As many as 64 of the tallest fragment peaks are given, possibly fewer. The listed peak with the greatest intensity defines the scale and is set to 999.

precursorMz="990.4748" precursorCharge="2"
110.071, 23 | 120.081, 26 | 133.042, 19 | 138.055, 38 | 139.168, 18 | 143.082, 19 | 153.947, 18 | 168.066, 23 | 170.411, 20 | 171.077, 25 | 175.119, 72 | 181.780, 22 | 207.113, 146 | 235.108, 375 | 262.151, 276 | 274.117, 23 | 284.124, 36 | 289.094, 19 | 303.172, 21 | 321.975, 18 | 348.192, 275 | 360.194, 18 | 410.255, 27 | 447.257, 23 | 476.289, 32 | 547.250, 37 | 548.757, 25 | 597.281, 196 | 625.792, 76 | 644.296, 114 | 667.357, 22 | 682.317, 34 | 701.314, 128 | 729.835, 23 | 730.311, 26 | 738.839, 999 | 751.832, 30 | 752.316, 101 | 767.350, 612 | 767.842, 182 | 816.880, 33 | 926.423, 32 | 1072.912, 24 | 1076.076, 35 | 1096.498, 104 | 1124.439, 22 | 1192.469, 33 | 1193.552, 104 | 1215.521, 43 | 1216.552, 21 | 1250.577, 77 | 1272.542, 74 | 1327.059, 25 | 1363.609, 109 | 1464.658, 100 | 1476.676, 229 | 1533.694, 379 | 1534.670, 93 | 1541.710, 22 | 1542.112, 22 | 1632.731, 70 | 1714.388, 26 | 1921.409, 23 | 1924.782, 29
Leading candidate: SFIVGP[Oxidation]P[Oxidation]GPP[Oxidation]GPQGPP[Oxidation]GDSR
Assignment confidence: 75%
Measured neutral mass: 1978.935 Da
Fragment annotation:
  175.12 y1+
  262.15 y2+
  547.25 y5+
  644.30 y6+
  701.31 y7+
  926.42 y9+
  1096.50 y11+
  548.76 y11++
  1193.55 y12+
  597.28 y12++
  1250.58 y13+
  625.79 y13++
  1363.61 y14+
  682.32 y14++
  1476.68 y15+
  738.84 y15++
  1533.69 y16+
  767.35 y16++
  816.88 y17++
  235.11 b2+
  348.19 b3+
  447.26 b4+
  729.84 y15-H2O++
  207.11 a2+
  143.08 int GP[Oxidation]-CO
  171.08 int GP[Oxidation]
  284.12 int GP[Oxidation]P[Oxidation]
  120.08 imm(F)

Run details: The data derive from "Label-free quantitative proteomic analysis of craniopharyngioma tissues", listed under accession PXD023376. Origin (species): Homo sapiens. Frozen tumor tissue digested with trypsin; label-free nanoLC-MS/MS on Ultimate 3000 RSLC with EASY-Spray C18 50 cm column coupled to Q Exactive Plus, data-dependent top-15 HCD acquisition. The sample: material: tumor tissue; clinical group: adamantinomatous craniopharyngioma. Cleavage enzyme: trypsin. Precursors were fragmented using HCD; instrument: Q Exactive Plus.